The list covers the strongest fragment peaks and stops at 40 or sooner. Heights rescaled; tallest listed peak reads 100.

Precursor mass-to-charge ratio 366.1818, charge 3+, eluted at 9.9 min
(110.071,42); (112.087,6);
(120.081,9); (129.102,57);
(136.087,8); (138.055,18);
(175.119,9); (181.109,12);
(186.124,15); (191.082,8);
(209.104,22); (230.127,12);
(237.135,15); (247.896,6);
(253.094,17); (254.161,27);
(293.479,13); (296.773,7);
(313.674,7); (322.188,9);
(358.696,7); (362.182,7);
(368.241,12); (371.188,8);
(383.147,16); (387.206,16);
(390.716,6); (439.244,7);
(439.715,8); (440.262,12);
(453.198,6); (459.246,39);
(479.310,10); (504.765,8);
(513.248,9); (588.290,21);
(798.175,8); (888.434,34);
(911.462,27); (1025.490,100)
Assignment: AHDGKEHRF [0.99]
Molecular formula: C47H69N17O14 | Calculated mass: 1095.5210 Da | Share of listed intensity explained: 55% | Bonds covered: 7 of 8 | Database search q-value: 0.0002
Assigned peaks:
322.188 → y2
459.246 → y3
230.127 → y3++
588.290 → y4
358.696 → y5++
387.206 → y6++
888.434 → y7
1025.490 → y8
513.248 → y8++
209.104 → b2
191.082 → b4++
181.109 → a2
186.124 → int. GK
253.094 → int. HD
110.071 → immonium H
112.087 → immonium R-NH3
120.081 → immonium F

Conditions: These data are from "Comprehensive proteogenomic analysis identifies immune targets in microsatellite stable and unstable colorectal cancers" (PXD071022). In terms of species, the sample is from Homo sapiens. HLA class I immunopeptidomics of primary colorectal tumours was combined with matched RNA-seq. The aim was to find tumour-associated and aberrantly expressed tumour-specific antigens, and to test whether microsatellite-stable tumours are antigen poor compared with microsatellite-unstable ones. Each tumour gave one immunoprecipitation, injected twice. Sample conditions: material: primary tumor tissue (colon); clinical group: colorectal adenocarcinoma; extract: HLA class I peptides (W6/32 immunoprecipitation). A protease was not used on the sample before the peptides were measured. The measurements were made on Orbitrap Ascend.